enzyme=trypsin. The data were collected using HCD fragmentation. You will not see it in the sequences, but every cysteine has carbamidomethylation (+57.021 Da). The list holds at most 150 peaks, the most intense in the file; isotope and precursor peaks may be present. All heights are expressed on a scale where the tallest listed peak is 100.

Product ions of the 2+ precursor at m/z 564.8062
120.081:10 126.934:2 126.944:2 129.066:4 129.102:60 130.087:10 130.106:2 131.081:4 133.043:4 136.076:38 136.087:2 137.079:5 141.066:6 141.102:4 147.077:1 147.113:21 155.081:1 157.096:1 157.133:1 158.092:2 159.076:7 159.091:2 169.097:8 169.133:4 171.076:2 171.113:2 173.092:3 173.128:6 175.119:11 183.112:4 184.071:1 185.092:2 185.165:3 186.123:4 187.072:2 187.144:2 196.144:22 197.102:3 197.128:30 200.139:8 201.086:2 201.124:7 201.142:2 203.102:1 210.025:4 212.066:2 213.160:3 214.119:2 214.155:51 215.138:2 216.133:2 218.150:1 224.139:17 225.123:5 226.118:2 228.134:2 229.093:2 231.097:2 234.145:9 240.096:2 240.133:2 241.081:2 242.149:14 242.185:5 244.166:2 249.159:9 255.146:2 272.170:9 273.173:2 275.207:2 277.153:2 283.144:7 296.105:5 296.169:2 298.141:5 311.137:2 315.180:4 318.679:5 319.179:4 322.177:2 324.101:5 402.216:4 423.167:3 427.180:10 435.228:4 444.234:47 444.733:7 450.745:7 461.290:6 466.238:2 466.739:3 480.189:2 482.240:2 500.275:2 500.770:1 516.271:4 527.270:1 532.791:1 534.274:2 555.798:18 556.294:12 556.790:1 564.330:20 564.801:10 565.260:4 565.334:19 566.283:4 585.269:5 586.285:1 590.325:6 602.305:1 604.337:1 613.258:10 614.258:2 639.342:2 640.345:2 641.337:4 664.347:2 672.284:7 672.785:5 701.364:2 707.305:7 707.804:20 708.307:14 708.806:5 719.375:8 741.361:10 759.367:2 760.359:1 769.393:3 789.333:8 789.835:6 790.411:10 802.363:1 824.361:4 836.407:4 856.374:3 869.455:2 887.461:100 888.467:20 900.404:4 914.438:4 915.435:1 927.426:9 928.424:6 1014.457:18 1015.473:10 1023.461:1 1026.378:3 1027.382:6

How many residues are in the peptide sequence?
9 residues.

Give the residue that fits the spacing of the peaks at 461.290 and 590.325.
It works out to 129.035, which fits glutamate (E) (residue mass 129.043).

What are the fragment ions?
y(1) 147.113
y(2) 275.207
y(3) 461.290
y(4) 590.325
y(5) 719.375
y(6) 790.411
y(7) 887.461
y(7)^2 444.234
b(2) 242.149
y(1)-18 129.102
y(1)-17 130.087
y(5)-18 701.364
y(7)-18 869.455
y(7)-18^2 435.228
b(2)-18 224.139
b(2)-17 225.123
b(3)-17 322.177
a(2) 214.155
precursor-18^2 555.798
internal PAE 298.141
internal PAEE 427.180
internal PAEEW 613.258
internal PAEEWK 741.361
immonium W 159.091
y(1)-18 13C 130.106
y(7)^2 13C 444.733
internal PAEEW 13C 614.258
y(7) 13C 888.467

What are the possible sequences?
QLPAEEWKK (confident)

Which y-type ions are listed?
y1, y2, y3, y4, y5, y6 and y7.

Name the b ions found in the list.
b2.

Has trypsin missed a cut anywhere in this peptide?
1, C-terminal to K8.